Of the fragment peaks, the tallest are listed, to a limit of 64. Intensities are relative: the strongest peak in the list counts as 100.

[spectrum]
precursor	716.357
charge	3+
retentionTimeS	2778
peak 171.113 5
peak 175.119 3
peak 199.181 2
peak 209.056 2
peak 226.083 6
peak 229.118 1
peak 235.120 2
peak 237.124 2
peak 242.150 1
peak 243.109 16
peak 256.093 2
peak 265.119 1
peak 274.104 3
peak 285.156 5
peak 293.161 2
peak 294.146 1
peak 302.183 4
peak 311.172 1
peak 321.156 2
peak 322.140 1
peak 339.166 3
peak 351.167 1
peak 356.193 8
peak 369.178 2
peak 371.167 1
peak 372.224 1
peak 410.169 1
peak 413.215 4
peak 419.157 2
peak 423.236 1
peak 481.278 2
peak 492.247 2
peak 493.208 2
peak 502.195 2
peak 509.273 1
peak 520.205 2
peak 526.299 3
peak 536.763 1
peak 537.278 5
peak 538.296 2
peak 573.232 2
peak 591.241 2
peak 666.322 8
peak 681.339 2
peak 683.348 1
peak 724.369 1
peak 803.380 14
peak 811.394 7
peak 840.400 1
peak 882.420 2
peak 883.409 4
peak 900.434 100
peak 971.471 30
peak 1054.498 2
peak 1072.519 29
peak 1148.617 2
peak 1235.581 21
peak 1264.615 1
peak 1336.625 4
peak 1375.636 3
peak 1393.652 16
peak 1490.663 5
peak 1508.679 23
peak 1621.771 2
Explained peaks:
y1	175.12
y3	423.24
y4	537.28
y5	666.32
y6	803.38
y7	900.43
y8	971.47
y9	1072.52
y9²⁺	536.76
y10	1235.58
y11	1336.63
y12	1393.65
y13	1508.68
y14	1621.77
b2	171.11
b3	285.16
b4	413.22
b5	526.30
y7-H2O	882.42
y7-NH3	883.41
y9-H2O	1054.50
y12-H2O	1375.64
y13-H2O	1490.66
b5-NH3	509.27
internal ID	229.12
internal PH	235.12
internal TY-CO	237.12
internal QL	242.15
internal NQ	243.11
internal DGT-H2O	256.09
internal TY	265.12
internal DGT	274.10
internal GTY	322.14
internal NQL	356.19
Hits: {"AVNQLIDGTYTAPHENTFR": "99%"}
PTMs: none
Intensity explained: 84%
Measured neutral mass: 2146.049 Da
Order not fixed by the main ion series: A1-V2, T17-F18

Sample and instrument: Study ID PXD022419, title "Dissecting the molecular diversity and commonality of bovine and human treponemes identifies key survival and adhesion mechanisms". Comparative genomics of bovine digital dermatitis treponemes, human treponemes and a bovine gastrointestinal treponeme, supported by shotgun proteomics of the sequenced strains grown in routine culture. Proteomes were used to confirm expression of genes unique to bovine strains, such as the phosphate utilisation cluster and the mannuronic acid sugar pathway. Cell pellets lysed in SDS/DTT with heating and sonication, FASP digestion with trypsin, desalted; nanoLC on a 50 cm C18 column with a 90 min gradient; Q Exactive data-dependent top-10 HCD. The digesting enzyme was trypsin. What were the spectra measured on? Q Exactive.